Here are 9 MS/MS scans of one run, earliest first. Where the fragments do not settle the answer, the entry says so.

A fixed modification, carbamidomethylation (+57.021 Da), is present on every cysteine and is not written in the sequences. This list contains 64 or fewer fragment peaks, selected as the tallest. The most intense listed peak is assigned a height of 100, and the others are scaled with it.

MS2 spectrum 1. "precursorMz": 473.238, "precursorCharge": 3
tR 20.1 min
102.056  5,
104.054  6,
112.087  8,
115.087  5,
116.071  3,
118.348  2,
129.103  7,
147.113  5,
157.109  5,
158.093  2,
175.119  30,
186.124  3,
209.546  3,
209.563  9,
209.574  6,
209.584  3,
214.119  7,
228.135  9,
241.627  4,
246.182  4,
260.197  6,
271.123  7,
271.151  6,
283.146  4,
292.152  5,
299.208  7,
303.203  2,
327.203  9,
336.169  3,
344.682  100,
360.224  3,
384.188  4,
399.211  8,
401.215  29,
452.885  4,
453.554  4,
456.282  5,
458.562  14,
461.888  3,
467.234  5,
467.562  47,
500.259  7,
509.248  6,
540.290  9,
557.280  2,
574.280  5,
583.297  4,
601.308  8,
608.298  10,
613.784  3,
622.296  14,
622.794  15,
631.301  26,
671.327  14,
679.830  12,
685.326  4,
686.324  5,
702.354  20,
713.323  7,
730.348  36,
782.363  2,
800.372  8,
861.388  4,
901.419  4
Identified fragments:
| m/z | ion |
|---|---|
| 175.119 | y1 +R |
| 401.215 | y3 +PE |
| 344.682 | y5²⁺ +MR |
| 574.280 | y9²⁺ |
| 631.301 | y10²⁺ +N |
| 271.151 | b2 +RN |
| 399.211 | b3 +Q |
| 500.259 | b4 +T |
| 601.308 | b5 +T |
| 730.348 | b6 +E |
| 861.388 | b7 +M |
| 509.248 | b8²⁺ +R |
| 622.296 | b10²⁺ +PE |
| 157.109 | y1-H2O |
| 158.093 | y1-NH3 |
| 384.188 | y3-NH3 |
| 540.290 | y4-NH3 |
| 671.327 | y5-NH3 |
| 336.169 | y5-NH3²⁺ |
| 800.372 | y6-NH3 |
| 901.419 | y7-NH3 |
| 622.794 | y10-NH3²⁺ |
| 241.627 | b4-H2O²⁺ |
| 583.297 | b5-H2O |
| 292.152 | b5-H2O²⁺ |
| 713.323 | b6-NH3 |
| 613.784 | b10-NH3²⁺ |
| 702.354 | a6 |
| 467.234 | p-H2O³⁺ |
| 467.562 | p-NH3³⁺ |
| 102.056 | imm(E) |
| 104.054 | imm(M) |
| 112.087 | imm(R-NH3) |
Rank 1: RNQTTEMRPER (0.99)
Source protein: Cornulin (CRNN, Q9UBG3) | Observed mass: 1416.692 Da

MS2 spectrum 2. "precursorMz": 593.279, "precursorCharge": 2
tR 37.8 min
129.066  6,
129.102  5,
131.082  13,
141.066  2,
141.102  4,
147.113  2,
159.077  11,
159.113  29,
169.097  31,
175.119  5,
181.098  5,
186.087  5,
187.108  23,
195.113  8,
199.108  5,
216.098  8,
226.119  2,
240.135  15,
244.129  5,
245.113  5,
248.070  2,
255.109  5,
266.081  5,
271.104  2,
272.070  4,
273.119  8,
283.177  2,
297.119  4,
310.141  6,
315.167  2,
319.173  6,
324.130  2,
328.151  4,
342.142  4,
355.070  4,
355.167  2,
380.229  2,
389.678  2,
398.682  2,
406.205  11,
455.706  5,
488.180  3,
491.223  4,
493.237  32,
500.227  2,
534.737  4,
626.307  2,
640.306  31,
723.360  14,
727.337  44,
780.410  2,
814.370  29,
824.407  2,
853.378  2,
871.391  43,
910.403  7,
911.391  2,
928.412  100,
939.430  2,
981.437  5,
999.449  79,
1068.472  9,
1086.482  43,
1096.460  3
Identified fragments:
| m/z | ion |
|---|---|
| 175.119 | y1 +R |
| 319.173 | y3 +GS |
| 406.205 | y4 +S |
| 493.237 | y5 +S |
| 640.306 | y6 +F |
| 727.337 | y7 +S |
| 814.370 | y8 +S |
| 871.391 | y9 +G |
| 928.412 | y10 +G |
| 999.449 | y11 +A |
| 500.227 | y11²⁺ |
| 1086.482 | y12 +S |
| 187.108 | b2 +VS |
| 315.167 | b4 +AG |
| 355.167 | y7-H2O²⁺ |
| 398.682 | y8-H2O²⁺ |
| 853.378 | y9-H2O |
| 910.403 | y10-H2O |
| 911.391 | y10-NH3 |
| 455.706 | y10-H2O²⁺ |
| 981.437 | y11-H2O |
| 491.223 | y11-H2O²⁺ |
| 1068.472 | y12-H2O |
| 534.737 | y12-H2O²⁺ |
| 169.097 | b2-H2O |
| 240.135 | b3-H2O |
| 159.113 | a2 |
| 129.066 | int. AG |
| 131.082 | int. SA-CO |
| 141.066 | int. SA-H2O |
| 159.077 | int. SA |
| 186.087 | int. AGG |
| 216.098 | int. SAG |
| 273.119 | int. SAGG |
Rank 1: VSAGGSSFSSGSR (0.99)
Source protein: Keratin, type I cytoskeletal 24 (KRT24, Q2M2I5) | Observed mass: 1184.543 Da

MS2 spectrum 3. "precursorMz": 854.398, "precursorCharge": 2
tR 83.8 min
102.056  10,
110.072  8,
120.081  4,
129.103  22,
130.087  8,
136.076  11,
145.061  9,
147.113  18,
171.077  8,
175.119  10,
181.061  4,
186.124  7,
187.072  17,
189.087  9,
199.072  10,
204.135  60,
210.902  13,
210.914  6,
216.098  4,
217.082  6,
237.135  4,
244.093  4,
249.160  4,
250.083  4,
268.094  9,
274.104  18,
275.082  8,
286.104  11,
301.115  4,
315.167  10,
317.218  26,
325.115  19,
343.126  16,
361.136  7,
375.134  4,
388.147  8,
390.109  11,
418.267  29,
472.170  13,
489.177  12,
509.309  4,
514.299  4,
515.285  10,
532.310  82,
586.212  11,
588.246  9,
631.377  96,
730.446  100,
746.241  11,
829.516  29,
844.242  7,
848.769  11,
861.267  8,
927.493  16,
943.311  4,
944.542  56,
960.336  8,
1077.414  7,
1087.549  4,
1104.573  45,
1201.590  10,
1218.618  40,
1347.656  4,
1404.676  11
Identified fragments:
| m/z | ion |
|---|---|
| 147.113 | y1 +K |
| 204.135 | y2 +G |
| 317.218 | y3 +L |
| 418.267 | y4 +T |
| 532.310 | y5 +N |
| 631.377 | y6 +V |
| 730.446 | y7 +V |
| 829.516 | y8 +V |
| 944.542 | y9 +D |
| 1104.573 | y10 +C |
| 1218.618 | y11 +N |
| 1347.656 | y12 +E |
| 1404.676 | y13 +G |
| 217.082 | b2 +Q[Deamidated]S |
| 361.136 | b4 +SG |
| 1077.414 | b10 |
| 129.103 | y1-H2O |
| 130.087 | y1-NH3 |
| 186.124 | y2-H2O |
| 514.299 | y5-H2O |
| 515.285 | y5-NH3 |
| 1087.549 | y10-NH3 |
| 1201.590 | y11-NH3 |
| 199.072 | b2-H2O |
| 286.104 | b3-H2O |
| 343.126 | b4-H2O |
| 472.170 | b5-H2O |
| 586.212 | b6-H2O |
| 746.241 | b7-H2O |
| 861.267 | b8-H2O |
| 960.336 | b9-H2O |
| 102.056 | a1 |
| 189.087 | a2 |
| 145.061 | int. SG |
| 187.072 | int. GE |
| 216.098 | int. NT |
| 244.093 | int. EN |
| 274.104 | int. SGE |
| 275.082 | int. NC |
| 301.115 | int. GEN |
| 315.167 | int. VNT |
| 375.134 | int. CDV |
| 388.147 | int. SGEN |
| 390.109 | int. NCD |
| 489.177 | int. NCDV |
Rank 1: Q[Deamidated]SSGENCDVVVNTLGK (0.99)
Source protein: Polymeric immunoglobulin receptor (PIGR, P01833) | Observed mass: 1706.781 Da

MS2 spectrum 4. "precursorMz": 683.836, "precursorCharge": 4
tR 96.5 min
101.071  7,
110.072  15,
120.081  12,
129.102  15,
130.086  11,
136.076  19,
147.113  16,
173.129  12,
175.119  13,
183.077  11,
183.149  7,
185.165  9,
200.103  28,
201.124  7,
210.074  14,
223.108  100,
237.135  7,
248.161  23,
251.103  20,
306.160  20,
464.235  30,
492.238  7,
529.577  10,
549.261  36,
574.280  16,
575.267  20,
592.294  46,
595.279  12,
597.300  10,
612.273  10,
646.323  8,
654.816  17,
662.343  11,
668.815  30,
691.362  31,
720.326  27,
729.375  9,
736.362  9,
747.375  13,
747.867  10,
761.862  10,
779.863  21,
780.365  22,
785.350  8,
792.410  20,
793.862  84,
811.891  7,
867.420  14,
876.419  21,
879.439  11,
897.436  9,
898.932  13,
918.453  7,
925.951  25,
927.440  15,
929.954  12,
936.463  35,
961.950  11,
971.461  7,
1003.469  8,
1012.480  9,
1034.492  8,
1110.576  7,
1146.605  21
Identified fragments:
| m/z | ion |
|---|---|
| 147.113 | y1 +K |
| 248.161 | y2 +T |
| 464.235 | y4 +SE |
| 592.294 | y5 +Q |
| 691.362 | y6 +V |
| 792.410 | y7 +T |
| 879.439 | y8 +S |
| 936.463 | y9 +G |
| 1146.605 | y11 +PL |
| 251.103 | b2 +SY |
| 1003.469 | b9 |
| 720.326 | b13²⁺ |
| 793.862 | b14²⁺ +F |
| 529.577 | b14³⁺ |
| 898.932 | b16²⁺ +PL |
| 927.440 | b17²⁺ +G |
| 129.102 | y1-H2O |
| 130.086 | y1-NH3 |
| 574.280 | y5-H2O |
| 575.267 | y5-NH3 |
| 918.453 | y9-H2O |
| 785.350 | b14-NH3²⁺ |
| 961.950 | b18-H2O²⁺ |
| 1012.480 | b19-H2O²⁺ |
| 223.108 | a2 |
| 173.129 | int. TV-CO |
| 201.124 | int. TV |
| 101.071 | imm(Q) |
| 110.072 | imm(H) |
| 120.081 | imm(F) |
| 136.076 | imm(Y) |
Rank 1: SYLM[Oxidation]NHLAGQNHGFPLGSTVQSETK (0.99)
Source protein: Guanylate-binding protein 6 (GBP6, Q6ZN66) | Observed mass: 2731.315 Da

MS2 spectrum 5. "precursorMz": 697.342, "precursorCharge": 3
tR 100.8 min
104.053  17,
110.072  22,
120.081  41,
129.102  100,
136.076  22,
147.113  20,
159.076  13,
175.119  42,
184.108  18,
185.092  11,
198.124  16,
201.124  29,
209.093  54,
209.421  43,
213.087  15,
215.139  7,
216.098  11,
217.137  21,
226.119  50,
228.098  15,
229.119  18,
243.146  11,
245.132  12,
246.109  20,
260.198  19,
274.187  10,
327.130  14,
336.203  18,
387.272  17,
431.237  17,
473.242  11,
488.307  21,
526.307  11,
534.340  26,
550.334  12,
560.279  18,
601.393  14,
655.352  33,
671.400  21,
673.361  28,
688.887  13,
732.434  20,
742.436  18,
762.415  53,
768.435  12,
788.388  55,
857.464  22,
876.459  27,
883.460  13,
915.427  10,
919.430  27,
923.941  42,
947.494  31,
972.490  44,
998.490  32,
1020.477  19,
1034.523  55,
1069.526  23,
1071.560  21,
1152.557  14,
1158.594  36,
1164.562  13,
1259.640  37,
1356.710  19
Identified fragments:
| m/z | ion |
|---|---|
| 175.119 | y1 +R |
| 274.187 | y2 +V |
| 387.272 | y3 +L |
| 534.340 | y4 +F |
| 671.400 | y5 +H |
| 336.203 | y5²⁺ |
| 742.436 | y6 +A |
| 857.464 | y7 +D |
| 972.490 | y8 +D |
| 1071.560 | y9 +V |
| 1158.594 | y10 +S |
| 1259.640 | y11 +T |
| 923.941 | y17²⁺ |
| 243.146 | b2 +NK |
| 915.427 | y17-NH3²⁺ |
| 226.119 | b2-NH3 |
| 327.130 | int. PDN |
| 110.072 | imm(H) |
| 120.081 | imm(F) |
Rank 1: NKPDNGGFTSVDDAHFLVR with an M+1 precursor (0.90)
Source protein: Histidine ammonia-lyase (HAL, P42357) | Observed mass: 2089.004 Da (M+1 peak)

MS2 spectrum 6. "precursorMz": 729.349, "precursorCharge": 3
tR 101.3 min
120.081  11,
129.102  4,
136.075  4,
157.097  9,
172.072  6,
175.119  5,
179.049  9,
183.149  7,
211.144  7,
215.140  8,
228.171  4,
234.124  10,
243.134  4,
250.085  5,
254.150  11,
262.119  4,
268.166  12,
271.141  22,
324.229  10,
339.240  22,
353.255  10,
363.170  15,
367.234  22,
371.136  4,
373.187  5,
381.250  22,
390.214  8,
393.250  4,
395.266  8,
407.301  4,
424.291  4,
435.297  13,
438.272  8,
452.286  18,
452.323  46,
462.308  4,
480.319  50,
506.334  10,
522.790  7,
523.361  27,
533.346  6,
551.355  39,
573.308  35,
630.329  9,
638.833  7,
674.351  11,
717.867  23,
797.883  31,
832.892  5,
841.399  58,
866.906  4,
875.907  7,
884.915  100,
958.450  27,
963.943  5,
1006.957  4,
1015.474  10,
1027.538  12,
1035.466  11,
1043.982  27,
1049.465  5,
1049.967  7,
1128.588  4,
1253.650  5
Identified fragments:
| m/z | ion |
|---|---|
| 175.119 | y1 +R |
| 522.790 | y8²⁺ |
| 573.308 | y9²⁺ +T |
| 638.833 | y10²⁺ +M |
| 674.351 | y11²⁺ +A |
| 717.867 | y12²⁺ +S |
| 797.883 | y13²⁺ +C |
| 841.399 | y14²⁺ +S |
| 884.915 | y15²⁺ +S |
| 958.450 | y16²⁺ +F |
| 1015.474 | y17²⁺ +N |
| 1043.982 | y18²⁺ +G |
| 157.097 | b2 +VG |
| 271.141 | b3 +N |
| 1027.538 | y8-NH3 |
| 1128.588 | y9-NH3 |
| 832.892 | y14-NH3²⁺ |
| 875.907 | y15-H2O²⁺ |
| 1006.957 | y17-NH3²⁺ |
| 1035.466 | y18-NH3²⁺ |
| 129.102 | a2 |
| 172.072 | int. GN |
| 234.124 | int. NF-CO |
| 262.119 | int. NF |
| 120.081 | imm(F) |
Rank 1: VGNFSSCSAMTPQNLNRFR (0.99)
Source protein: Keratin, type II cuticular Hb4 (KRT84, Q9NSB2) | Observed mass: 2185.025 Da

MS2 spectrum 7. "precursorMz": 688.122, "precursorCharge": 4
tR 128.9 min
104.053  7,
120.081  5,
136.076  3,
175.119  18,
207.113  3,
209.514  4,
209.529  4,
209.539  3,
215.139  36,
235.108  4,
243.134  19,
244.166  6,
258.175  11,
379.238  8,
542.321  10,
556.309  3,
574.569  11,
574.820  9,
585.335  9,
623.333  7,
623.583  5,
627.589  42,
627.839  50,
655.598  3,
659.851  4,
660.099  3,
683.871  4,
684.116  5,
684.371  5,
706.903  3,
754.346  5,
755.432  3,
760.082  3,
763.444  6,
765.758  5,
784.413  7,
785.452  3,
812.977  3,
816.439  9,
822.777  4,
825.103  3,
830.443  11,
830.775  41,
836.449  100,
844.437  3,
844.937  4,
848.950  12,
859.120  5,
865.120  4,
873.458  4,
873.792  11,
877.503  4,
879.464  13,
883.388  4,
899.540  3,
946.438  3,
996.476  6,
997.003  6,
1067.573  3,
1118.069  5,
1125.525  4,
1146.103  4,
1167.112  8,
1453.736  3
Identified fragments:
| m/z | ion |
|---|---|
| 175.119 | y1 +R |
| 258.175 | y4²⁺ +ALR |
| 379.238 | y6²⁺ +LE |
| 706.903 | y11²⁺ |
| 763.444 | y12²⁺ +L |
| 812.977 | y13²⁺ +V |
| 542.321 | y13³⁺ |
| 877.503 | y14²⁺ +E |
| 585.335 | y14³⁺ |
| 765.758 | y19³⁺ |
| 836.449 | y21³⁺ +PD |
| 627.589 | y21⁴⁺ |
| 879.464 | y22³⁺ +E |
| 659.851 | y22⁴⁺ |
| 243.134 | b2 +IE |
| 996.476 | b9 |
| 1125.525 | b10 +E |
| 997.003 | b17²⁺ |
| 1118.069 | b19²⁺ +LE |
| 859.120 | b22³⁺ +ALR |
| 215.139 | a2 |
| 683.871 | p-NH3⁴⁺ |
| 627.839 | y21⁴⁺+i |
| 660.099 | y22⁴⁺+i |
| 684.116 | p-NH3⁴⁺+i |
| 684.371 | p-NH3⁴⁺+2i |
Rank 1: IEPDRAQADEVLQLREELEALRR (0.90)
Source protein: Periplakin (PPL, O60437) | Observed mass: 2748.459 Da

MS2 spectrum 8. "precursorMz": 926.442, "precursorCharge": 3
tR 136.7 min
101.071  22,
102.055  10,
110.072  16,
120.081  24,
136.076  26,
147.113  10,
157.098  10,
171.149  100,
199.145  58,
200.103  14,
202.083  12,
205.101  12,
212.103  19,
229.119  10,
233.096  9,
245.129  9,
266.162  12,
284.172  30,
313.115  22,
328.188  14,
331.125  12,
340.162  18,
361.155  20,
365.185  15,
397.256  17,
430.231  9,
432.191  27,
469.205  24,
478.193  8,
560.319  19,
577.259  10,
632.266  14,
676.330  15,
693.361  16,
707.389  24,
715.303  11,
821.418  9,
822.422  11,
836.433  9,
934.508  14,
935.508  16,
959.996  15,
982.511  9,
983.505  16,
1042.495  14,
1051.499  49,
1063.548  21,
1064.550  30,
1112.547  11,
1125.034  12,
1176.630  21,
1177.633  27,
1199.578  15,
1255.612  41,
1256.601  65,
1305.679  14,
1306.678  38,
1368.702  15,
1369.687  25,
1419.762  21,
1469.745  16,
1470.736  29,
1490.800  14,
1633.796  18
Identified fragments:
| m/z | ion |
|---|---|
| 147.113 | y1 +K |
| 284.172 | y2 +H |
| 397.256 | y3 +L |
| 560.319 | y4 +Y |
| 707.389 | y5 +F |
| 836.433 | y6 +Q[Deamidated] |
| 983.505 | y7 +F |
| 1112.547 | y8 +E |
| 1199.578 | y9 +S |
| 1256.601 | y10 +G |
| 1369.687 | y11 +L |
| 1470.736 | y12 +T |
| 1633.796 | y13 +Y |
| 1051.499 | y17²⁺ |
| 1125.034 | y18²⁺ +F |
| 199.145 | b2 +VV |
| 328.188 | b3 +E |
| 676.330 | b6 +SNF |
| 266.162 | y2-H2O |
| 1042.495 | y17-H2O²⁺ |
| 171.149 | a2 |
| 202.083 | int. SN |
| 212.103 | int. PN |
| 229.119 | int. VE |
| 245.129 | int. FP |
| 313.115 | int. ESN-H2O |
| 331.125 | int. ESN |
| 340.162 | int. PNQ |
| 469.205 | int. PNQE |
| 478.193 | int. ESNF |
| 632.266 | int. PNQEY |
| 101.071 | imm(Q) |
| 102.055 | imm(E) |
| 110.072 | imm(H) |
| 120.081 | imm(F) |
| 136.076 | imm(Y) |
Rank 1: VVESNFPNQEYTLGSEFQ[Deamidated]FYLHK (0.99)
Source protein: Carbonic anhydrase 6 (CA6, P23280) | Observed mass: 2776.304 Da

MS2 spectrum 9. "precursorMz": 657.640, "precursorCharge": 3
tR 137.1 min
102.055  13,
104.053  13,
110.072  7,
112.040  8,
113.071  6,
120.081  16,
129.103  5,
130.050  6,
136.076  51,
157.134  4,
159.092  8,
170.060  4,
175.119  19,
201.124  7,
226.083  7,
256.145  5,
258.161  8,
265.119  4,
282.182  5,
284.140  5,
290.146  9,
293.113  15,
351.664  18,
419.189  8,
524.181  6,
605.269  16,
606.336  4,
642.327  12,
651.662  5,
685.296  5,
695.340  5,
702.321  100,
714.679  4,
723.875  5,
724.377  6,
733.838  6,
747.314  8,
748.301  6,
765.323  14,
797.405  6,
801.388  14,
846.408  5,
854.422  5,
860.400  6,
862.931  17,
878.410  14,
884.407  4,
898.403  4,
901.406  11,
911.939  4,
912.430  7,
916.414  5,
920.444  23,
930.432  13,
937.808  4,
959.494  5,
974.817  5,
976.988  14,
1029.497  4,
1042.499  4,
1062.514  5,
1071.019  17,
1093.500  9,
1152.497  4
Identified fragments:
| m/z | ion |
|---|---|
| 175.119 | y1 +R |
| 290.146 | y2 +D |
| 419.189 | y3 +E |
| 605.269 | y4 +W |
| 702.321 | y5 +P |
| 351.664 | y5²⁺ |
| 801.388 | y6 +V |
| 930.432 | y7 +E |
| 1093.500 | y8 +Y |
| 765.323 | b6 |
| 878.410 | b7 +I |
| 685.296 | y5-NH3 |
| 912.430 | y7-H2O |
| 747.314 | b6-H2O |
| 748.301 | b6-NH3 |
| 860.400 | b7-H2O |
| 1152.497 | b9-H2O |
| 256.145 | int. PW-CO |
| 265.119 | int. YE-CO |
| 284.140 | int. PW |
| 293.113 | int. YE |
| 524.181 | int. CSFE |
| 102.055 | imm(E) |
| 120.081 | imm(F) |
| 136.076 | imm(Y) |
| 159.092 | imm(W) |
Rank 1: QLCSFEIYEVPWEDR (0.70); Q[Deamidated]LCSFQIYEVPWEDR (0.10); QLCSFQ[Deamidated]IYEVPWEDR (0.10)
Observed mass: 1969.898 Da

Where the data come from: The sample was taken from Homo sapiens. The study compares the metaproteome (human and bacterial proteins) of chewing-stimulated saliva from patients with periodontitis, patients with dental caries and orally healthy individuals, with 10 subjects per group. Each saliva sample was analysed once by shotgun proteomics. Digestion: trypsin. Peptide fragmentation: HCD.